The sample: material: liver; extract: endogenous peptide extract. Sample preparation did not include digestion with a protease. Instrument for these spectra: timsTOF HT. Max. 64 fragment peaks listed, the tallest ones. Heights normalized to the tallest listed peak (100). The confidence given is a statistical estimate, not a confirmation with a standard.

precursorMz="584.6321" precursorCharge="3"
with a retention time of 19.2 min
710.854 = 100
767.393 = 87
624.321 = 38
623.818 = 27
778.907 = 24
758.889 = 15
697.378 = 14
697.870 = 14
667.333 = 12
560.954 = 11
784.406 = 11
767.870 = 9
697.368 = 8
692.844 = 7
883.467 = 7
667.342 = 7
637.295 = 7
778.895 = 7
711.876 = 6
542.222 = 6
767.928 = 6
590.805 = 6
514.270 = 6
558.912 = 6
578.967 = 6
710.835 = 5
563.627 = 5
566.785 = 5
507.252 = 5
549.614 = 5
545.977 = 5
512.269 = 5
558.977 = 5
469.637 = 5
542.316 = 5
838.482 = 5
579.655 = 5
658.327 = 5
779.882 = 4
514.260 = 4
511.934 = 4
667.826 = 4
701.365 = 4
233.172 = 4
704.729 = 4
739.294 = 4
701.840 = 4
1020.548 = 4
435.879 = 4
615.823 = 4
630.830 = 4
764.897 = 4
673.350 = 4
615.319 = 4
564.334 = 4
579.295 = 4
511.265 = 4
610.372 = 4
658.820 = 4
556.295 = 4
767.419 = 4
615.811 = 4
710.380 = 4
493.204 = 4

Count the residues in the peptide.
It has 16 residues.

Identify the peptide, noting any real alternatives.
AFLSSPEHVNRPINGN, probability 99%

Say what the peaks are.
y5+ at 514.260; y7+ at 784.406; y8+ at 883.467; y9+ at 1020.548; y11++ at 623.818; y12++ at 667.333; y13++ at 710.854; y14++ at 767.393; y14+++ at 511.934; y15+++ at 560.954; y10-NH3++ at 566.785; y12-H2O++ at 658.327; y12-NH3++ at 658.820; y13-H2O++ at 701.840; y14-NH3++ at 758.889; parent-NH3+++ at 578.967; y14+++ isotope at 512.269; y11++ isotope at 624.321